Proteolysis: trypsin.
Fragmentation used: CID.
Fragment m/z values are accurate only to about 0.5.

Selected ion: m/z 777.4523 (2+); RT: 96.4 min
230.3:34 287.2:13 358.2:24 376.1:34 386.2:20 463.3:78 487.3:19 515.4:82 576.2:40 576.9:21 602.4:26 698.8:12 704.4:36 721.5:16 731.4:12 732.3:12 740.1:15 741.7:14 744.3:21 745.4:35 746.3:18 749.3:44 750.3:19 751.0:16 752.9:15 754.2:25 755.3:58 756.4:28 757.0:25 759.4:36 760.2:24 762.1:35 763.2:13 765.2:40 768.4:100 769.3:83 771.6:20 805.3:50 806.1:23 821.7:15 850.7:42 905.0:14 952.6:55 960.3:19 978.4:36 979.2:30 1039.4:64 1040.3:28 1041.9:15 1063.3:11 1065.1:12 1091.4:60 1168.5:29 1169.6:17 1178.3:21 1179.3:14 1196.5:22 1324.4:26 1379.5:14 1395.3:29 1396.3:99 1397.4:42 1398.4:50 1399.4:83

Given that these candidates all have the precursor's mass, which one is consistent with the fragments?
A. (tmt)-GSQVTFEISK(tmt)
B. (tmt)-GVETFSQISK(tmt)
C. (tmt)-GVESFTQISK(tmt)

C, sequence (tmt)-GVESFTQISK(tmt).

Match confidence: 99%
Assigned peaks:
b1	287.2
a2 or y1-H2O	358.2
y1	376.1
b2	386.2
y2	463.3
a3	487.3
b3	515.4
y3	576.2
b4	602.4
y4	704.4
b5-H2O	731.4
b5	749.3
b5 13C	750.3
precursor-H2O++	768.4
y5	805.3
y5 13C	806.1
y6	952.6
b7-H2O	960.3
b7	978.4
y7	1039.4
y7 13C	1040.3
b8	1091.4
y8	1168.5
y8 13C	1169.6
b9	1178.3
b9 13C	1179.3